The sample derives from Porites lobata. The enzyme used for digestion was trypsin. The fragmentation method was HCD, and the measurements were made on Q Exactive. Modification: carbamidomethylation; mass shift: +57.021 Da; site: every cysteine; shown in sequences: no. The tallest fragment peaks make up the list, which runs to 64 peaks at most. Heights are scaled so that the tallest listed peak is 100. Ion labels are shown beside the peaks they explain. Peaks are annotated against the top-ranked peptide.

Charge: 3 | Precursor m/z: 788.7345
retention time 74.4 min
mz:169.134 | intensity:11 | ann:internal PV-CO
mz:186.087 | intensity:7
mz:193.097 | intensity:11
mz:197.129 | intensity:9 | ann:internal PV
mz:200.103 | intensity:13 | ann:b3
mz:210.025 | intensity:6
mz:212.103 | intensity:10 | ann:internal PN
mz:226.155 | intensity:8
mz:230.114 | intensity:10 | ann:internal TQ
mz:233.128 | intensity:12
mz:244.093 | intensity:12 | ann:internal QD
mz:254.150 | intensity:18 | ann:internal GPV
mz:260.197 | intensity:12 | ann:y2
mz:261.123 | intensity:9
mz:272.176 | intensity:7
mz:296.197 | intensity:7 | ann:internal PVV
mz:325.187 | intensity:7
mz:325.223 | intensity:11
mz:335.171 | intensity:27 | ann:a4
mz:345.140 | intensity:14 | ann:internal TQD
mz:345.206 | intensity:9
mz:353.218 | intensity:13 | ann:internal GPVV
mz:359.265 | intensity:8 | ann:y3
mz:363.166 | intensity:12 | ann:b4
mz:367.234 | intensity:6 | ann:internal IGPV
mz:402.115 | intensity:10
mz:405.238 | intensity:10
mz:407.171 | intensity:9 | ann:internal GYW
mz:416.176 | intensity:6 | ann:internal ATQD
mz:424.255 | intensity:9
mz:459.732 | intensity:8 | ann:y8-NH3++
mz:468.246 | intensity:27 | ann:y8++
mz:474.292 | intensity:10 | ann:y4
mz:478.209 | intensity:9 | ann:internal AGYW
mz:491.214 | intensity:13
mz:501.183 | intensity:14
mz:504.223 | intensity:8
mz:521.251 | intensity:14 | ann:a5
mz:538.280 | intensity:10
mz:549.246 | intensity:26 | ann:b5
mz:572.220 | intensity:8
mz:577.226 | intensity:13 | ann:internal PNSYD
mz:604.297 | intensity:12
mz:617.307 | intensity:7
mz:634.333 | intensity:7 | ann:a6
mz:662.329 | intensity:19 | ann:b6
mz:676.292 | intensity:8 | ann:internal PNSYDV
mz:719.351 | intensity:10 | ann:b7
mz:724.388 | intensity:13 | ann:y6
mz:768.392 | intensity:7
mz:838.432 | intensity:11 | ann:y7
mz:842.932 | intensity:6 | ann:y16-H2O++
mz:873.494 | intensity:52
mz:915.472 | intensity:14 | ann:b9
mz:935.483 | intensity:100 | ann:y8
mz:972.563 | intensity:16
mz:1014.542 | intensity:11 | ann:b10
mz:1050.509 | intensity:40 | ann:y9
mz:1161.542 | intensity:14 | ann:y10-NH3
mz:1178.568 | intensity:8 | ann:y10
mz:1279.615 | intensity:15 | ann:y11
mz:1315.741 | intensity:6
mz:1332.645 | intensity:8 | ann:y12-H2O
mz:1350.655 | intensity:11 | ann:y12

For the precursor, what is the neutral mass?
The calculation (m/z − 1.00728) × 3 returns 2363.182 Da.

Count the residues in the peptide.
22 residues in total.

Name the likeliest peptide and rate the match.
AAGYWIGPVVATQDPNSYDVIK
Confidence: near certain
Competing matches: nothing close

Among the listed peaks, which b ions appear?
b3, b4, b5, b6, b7, b9 and b10.

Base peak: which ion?
At m/z 935.483 the ion is y8, which denotes the last 8 residues (PNSYDVIK), charge 1+.

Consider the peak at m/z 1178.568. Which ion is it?
For m/z 1178.568, the assignment is y10: the last 10 residues (QDPNSYDVIK), charge 1+.

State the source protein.
FAD-binding PCMH-type domain-containing protein (PLOB_00018904, A0ABN8NJF4), residues 369 to 390.